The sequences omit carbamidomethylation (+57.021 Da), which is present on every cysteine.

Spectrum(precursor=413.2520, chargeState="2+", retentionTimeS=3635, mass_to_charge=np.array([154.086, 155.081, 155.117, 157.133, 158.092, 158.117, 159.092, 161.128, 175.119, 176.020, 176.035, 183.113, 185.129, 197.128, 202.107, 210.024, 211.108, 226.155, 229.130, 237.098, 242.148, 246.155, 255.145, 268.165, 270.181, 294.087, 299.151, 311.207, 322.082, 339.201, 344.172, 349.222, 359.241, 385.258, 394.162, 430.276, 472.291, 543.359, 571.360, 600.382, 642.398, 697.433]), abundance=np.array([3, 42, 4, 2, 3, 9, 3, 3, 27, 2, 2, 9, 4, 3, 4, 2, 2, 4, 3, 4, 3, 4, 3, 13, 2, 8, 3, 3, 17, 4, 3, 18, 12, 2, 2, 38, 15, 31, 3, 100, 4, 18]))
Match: GAPGLALAR
Assignment confidence: 0.99
Calculated mass: 824.4868 Da
Explained intensity: 73%
Bonds covered: 7 of 8
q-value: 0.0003
Source protein: MAP/microtubule affinity-regulating kinase 4 (Mark4, Q8CIP4)
Protein positions: 378-386
Neutral mass: 824.489 Da
Stretches of unproven order: G1-A2
Peak labels: PG internal (155.08), LA-CO internal (157.13), y1-NH3 (158.09), y1 (175.12), LA internal (185.13), y2-NH3 (229.13), GLA internal (242.15), y2 (246.16), PGL internal (268.17), APGL internal (339.20), y7 2+ (349.22), y3 (359.24), y4 (430.28), y5 (543.36), y6 (600.38), y7 (697.43)

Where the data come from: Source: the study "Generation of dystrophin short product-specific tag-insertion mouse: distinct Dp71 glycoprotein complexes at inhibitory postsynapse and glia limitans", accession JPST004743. This one is from Mus musculus. The peptides come from proteins digested with trypsin. Measured on Q Exactive (HCD).